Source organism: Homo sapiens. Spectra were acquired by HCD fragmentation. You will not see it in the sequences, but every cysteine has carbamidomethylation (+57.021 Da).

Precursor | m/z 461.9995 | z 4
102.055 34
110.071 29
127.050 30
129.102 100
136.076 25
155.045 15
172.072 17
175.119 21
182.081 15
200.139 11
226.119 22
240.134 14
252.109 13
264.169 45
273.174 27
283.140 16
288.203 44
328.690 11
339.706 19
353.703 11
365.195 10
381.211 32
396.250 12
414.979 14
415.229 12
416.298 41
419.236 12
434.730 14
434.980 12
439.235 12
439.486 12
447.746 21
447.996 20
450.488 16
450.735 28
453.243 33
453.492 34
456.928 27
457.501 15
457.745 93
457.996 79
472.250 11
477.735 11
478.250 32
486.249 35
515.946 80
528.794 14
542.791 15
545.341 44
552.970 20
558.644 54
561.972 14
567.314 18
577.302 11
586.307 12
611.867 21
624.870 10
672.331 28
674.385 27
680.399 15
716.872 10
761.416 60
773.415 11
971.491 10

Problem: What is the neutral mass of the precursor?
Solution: Using (m/z − 1.00728) × 4, the mass is 1843.969 Da.

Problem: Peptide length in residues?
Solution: Peptide length = 16 residues.

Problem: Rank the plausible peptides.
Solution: GNKIDRTDAISEEKLR (0.99)

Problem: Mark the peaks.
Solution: E immonium 102.055 | b2-17 155.045 | b2 172.072 | y1 175.119 | y3-17(2+) 200.139 | y4-18(2+) 264.169 | y4(2+) 273.174 | b3-17 283.140 | y2 288.203 | y5-18(2+) 328.690 | y6(2+) 381.211 | y3 416.298 | y14(4+) 419.236 | y15(4+) 447.746 | y15(4+) 13C 447.996 | b8(2+) 450.735 | precursor-18(4+) 457.501 | precursor-17(4+) 457.745 | precursor-17(4+) 13C 457.996 | b9-17(2+) 477.735 | y12(3+) 478.250 | b9(2+) 486.249 | y13(3+) 515.946 | b10(2+) 542.791 | y4 545.341 | y14(3+) 558.644 | b11-18(2+) 577.302 | b11(2+) 586.307 | y5 674.385 | y12(2+) 716.872 | y6 761.416 | y13(2+) 773.415 | b9 971.491